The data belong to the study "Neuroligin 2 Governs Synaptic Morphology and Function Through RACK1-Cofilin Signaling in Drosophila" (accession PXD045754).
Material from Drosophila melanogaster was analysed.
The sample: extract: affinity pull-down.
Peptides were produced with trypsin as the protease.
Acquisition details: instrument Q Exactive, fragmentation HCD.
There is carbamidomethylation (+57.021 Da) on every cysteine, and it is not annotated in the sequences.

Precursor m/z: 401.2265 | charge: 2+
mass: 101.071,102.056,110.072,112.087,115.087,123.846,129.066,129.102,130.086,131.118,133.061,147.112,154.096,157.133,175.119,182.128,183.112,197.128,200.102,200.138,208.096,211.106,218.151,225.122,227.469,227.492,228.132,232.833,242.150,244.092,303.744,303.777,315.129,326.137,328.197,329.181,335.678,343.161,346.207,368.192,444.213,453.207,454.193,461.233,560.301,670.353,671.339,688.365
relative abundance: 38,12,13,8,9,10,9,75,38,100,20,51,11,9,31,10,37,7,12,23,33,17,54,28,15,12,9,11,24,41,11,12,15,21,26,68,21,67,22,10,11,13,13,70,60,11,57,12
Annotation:
mz,ion
147.112,y_1
218.151,y_2
346.207,y_3
461.233,y_4
560.301,y_5
688.365,y_6
242.150,b_2
129.102,y_1-H2O
130.086,y_1-NH3
200.138,y_2-H2O
328.197,y_3-H2O
329.181,y_3-NH3
444.213,y_4-NH3
670.353,y_6-H2O
671.339,y_6-NH3
335.678,y_6-H2O++
225.122,b_2-NH3
200.102,int QA
228.132,int QV
244.092,int DQ
315.129,int DQA
343.161,int QVD
101.071,imm(Q)
Possible identities:
  LQVDQAK 99%
Molecular formula: C34H60N10O12
Precursor mass error: -1.0 ppm
Share of listed intensity explained: 65%
Bond coverage: 6 of 6
Protein's organism: Drosophila melanogaster
Precursor neutral mass: 800.438 Da